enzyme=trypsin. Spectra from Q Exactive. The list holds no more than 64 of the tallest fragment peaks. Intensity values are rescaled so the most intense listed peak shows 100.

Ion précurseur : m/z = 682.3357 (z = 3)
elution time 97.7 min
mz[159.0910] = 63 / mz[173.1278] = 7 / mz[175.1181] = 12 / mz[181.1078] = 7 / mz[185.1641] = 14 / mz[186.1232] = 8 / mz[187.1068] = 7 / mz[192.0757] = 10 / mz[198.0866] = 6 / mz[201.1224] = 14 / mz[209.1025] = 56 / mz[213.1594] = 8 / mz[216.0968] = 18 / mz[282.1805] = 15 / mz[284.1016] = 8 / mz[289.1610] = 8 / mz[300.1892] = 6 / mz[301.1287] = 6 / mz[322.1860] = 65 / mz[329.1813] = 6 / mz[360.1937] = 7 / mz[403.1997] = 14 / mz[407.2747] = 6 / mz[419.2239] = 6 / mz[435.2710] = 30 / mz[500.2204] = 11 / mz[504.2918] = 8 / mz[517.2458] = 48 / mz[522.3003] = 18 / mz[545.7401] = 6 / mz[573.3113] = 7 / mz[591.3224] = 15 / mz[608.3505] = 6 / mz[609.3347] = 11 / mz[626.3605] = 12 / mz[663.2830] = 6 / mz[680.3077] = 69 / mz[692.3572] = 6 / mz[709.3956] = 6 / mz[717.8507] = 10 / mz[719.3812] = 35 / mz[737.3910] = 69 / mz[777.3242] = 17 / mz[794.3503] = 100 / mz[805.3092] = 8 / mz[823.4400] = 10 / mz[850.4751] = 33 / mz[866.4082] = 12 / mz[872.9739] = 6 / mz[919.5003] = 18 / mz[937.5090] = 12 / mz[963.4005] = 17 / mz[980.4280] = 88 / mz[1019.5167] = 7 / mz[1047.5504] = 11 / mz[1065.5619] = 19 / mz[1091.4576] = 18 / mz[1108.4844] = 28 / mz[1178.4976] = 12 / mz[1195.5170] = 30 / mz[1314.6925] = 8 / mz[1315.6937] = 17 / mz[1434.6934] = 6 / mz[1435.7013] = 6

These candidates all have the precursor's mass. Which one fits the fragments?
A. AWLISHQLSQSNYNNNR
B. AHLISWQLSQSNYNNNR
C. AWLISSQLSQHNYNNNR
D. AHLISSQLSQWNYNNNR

Option D, AHLISSQLSQWNYNNNR.

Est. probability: 0.99
Annotation: 794.3503 -> y6+ | 980.4280 -> y7+ | 737.3910 -> b7+ | 680.3077 -> y5+ | 322.1860 -> b3+ | 159.0910 -> immonium W | 209.1025 -> b2+ | 517.2458 -> y4+ | 719.3812 -> b7-H2O+ | 850.4751 -> b8+ | 435.2710 -> b4+ | 1195.5170 -> y9+ | 1108.4844 -> y8+ | 1065.5619 -> b10+ | 1091.4576 -> y8-NH3+ | 522.3003 -> b5+ | 216.0968 -> int. SQ | 919.5003 -> b9-H2O+ | 963.4005 -> y7-NH3+ | 777.3242 -> y6-NH3+ | 591.3224 -> b6-H2O+ | 201.1224 -> int. IS | 403.1997 -> y3+ | 1178.4976 -> y9-NH3+ | 175.1181 -> y1+ | 937.5090 -> b9+ | 1047.5504 -> b10-H2O+ | 609.3347 -> b6+ | 500.2204 -> y4-NH3+ | 504.2918 -> b5-H2O+ | 289.1610 -> y2+ | 173.1278 -> int. IS-CO | 181.1078 -> a2+ | 360.1937 -> b7-H2O++ | 301.1287 -> int. WN | 407.2747 -> a4+ | 198.0866 -> int. SQ-H2O | 663.2830 -> y5-NH3+ | 709.3956 -> a7+ | 329.1813 -> int. SQL